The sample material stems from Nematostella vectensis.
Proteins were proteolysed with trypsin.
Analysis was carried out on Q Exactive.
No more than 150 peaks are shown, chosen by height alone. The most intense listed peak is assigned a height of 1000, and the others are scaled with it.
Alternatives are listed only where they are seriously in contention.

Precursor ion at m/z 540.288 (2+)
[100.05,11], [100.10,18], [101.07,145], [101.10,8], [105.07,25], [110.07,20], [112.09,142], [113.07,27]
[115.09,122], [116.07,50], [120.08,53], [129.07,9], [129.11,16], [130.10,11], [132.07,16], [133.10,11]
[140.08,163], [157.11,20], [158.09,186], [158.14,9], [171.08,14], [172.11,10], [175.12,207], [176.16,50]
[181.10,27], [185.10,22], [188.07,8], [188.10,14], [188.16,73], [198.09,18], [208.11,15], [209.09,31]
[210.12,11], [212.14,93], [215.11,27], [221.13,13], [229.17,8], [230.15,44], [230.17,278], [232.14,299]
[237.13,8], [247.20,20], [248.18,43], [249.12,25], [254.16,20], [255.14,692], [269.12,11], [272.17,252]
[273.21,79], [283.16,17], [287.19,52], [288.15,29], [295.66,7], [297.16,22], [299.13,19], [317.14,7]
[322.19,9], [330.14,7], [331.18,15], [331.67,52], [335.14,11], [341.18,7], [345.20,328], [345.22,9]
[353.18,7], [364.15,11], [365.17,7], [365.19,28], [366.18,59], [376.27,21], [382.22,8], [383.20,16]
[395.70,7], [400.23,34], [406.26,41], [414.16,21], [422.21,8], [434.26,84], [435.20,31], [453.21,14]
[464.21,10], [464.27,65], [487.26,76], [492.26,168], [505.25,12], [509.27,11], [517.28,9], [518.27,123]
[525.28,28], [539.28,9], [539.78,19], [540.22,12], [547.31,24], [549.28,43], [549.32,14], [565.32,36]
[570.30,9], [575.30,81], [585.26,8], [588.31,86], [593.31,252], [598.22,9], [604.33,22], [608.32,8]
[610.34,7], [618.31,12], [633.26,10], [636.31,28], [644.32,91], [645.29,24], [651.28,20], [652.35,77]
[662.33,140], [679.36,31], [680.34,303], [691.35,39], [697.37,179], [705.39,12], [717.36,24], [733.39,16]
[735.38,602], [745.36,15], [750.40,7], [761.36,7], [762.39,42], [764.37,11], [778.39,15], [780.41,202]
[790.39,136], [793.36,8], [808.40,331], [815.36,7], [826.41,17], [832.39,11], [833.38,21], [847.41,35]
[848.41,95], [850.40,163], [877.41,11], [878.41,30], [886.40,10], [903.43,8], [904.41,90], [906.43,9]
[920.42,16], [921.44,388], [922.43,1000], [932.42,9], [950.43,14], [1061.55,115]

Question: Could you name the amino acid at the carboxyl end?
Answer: R = arginine.

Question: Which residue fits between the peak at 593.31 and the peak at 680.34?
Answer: Spacing 87.03 -> serine (S), residue mass 87.03.

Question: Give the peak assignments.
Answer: y(1) at 175.12; y(2) at 272.17; y(3) at 400.23; y(4) at 487.26; y(5) at 588.31; y(6) at 735.38; b(1) at 345.20; b(2) at 492.26; b(3) at 593.31; b(4) at 680.34; b(5) at 808.40; y(1)-H2O at 157.11; y(1)-NH3 at 158.09; y(2)-H2O at 254.16; y(2)-NH3 at 255.14; y(3)-H2O at 382.22; y(3)-NH3 at 383.20; y(5)-H2O at 570.30; y(6)-H2O at 717.36; b(3)-H2O at 575.30; b(4)-H2O at 662.33; b(5)-H2O at 790.39; a(2) at 464.27; a(3) at 565.32; a(4) at 652.35; a(5) at 780.41; FT-CO internal at 221.13; FT internal at 249.12; TSQ-H2O internal at 299.13; TSQ internal at 317.14; FTSQ internal at 464.21; Imm-Q at 101.07; Imm-R-NH3 at 112.09; Imm-F at 120.08; Imm-R at 129.11; whole tag at 230.17

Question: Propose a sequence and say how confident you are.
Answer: (+229.16)-DFTSQPR
ID confidence: 99%
Competing matches: nothing close

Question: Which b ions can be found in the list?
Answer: b1, b2, b3, b4 and b5.

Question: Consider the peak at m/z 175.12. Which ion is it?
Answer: Ion: y(1). m/z: 175.12. Corresponds to the last residue (R), charge 1+.

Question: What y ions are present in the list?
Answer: y1, y2, y3, y4, y5 and y6.

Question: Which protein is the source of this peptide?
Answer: protein-synthesizing GTPase (NEMVEDRAFT_v1g187927, A7SBR9), residues 246 to 252.